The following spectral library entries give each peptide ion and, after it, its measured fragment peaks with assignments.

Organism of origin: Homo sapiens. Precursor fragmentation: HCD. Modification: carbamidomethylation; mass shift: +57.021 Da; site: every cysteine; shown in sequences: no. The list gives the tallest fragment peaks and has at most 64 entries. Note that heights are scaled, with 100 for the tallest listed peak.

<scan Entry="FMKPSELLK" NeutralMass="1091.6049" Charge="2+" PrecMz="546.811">
<Mz>686.4086 129.1025 814.5037 251.1214 203.1181 120.0811 427.2185 147.1128 407.7556 130.0865 491.3081 668.3977 314.1346 540.3018 260.1431 794.3627 555.3134 173.1284 260.1971 399.2401 833.4225 201.1236 136.0757 512.3104 720.3425 288.2029 945.5471 946.5295 893.4307 471.9361 173.0556 589.3541 279.1171 373.2808 296.1244 110.0714 522.2925 647.3005 145.0608 175.1193 473.2772 518.2548 185.0924 796.4934 800.4515 330.1678 709.3247 502.3239 650.3826 138.0548 343.7085 214.0857 173.0927 522.8094 274.1868 215.1206 947.5130 254.1497 300.1924 251.1471 442.2284 158.0955 226.1555 171.1125</Mz>
<height>100.00 79.79 35.40 32.50 31.15 22.69 20.48 19.42 17.81 12.93 11.58 11.29 10.92 10.66 8.67 7.98 7.63 6.85 6.72 6.67 6.57 6.18 5.73 5.32 5.13 4.96 4.82 4.64 4.61 4.59 4.26 4.22 4.17 4.01 3.75 3.52 3.51 3.40 3.20 3.06 2.99 2.58 2.57 2.56 2.42 2.36 2.34 2.28 2.15 2.14 2.13 2.12 2.07 1.96 1.85 1.28 1.23 1.23 1.20 1.19 1.14 1.13 1.12 1.11</height>
<assignment>"y6" "y1-H2O" "y7" "a2" "" "imm F" "internal PSEL" "y1" "y7²⁺" "y1-NH3" "" "y6-H2O" "internal PSE" "internal PSELL" "internal MK" "" "" "" "y2" "y7-NH3²⁺" "b7" "" "" "" "b6" "" "y8" "" "" "" "" "y5" "b2" "y3" "internal PSE-H2O" "" "" "" "" "" "y8²⁺" "" "internal PS" "y7-H2O" "" "internal SEL" "" "y4" "" "" "y6²⁺" "" "" "" "" "" "" "" "" "" "internal KPSE" "" "internal KP" ""</assignment>
</scan>
Assignment confidence: 0.99

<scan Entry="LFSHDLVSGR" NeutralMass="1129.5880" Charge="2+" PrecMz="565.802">
<Mz>646.3507 870.4418 435.7243 392.2085 225.0978 531.3237 120.0808 233.1644 509.2595 110.0715 783.4150 338.1822 319.1728 418.2389 340.1240 253.0927 261.1595 453.2057 208.0714 175.1189 1018.5118 600.2787 179.0931 426.7177 197.1030 830.1412 556.7892 457.2591 485.2515 330.1807 445.8168 302.1454 418.2952 229.1167 341.5286 232.1407 201.1228 303.9498 158.0920 166.0604 142.4492</Mz>
<height>100.00 92.33 72.80 66.06 63.92 58.06 45.39 44.92 40.58 28.42 28.30 27.86 21.23 18.99 17.41 14.81 13.00 6.53 6.30 5.91 5.88 5.87 5.28 5.19 4.94 4.36 4.16 4.09 3.81 3.67 3.43 3.35 3.31 3.16 2.99 2.94 2.94 2.78 2.73 2.63 1.86</height>
<assignment>"y6" "y8" "y8²⁺" "y7²⁺" "internal SH" "y5" "imm F" "a2" "y9²⁺" "imm H" "y7" "" "y3" "y4" "internal SHD" "internal HD" "b2" "internal SHDL" "" "y1" "" "b5" "" "y8-H2O²⁺" "internal SH-CO" "" "" "a4" "b4" "b3-H2O" "" "y3-NH3" "" "internal DL" "" "y2" "internal DL-CO" "" "y1-NH3" "" ""</assignment>
</scan>
Assignment confidence: 0.99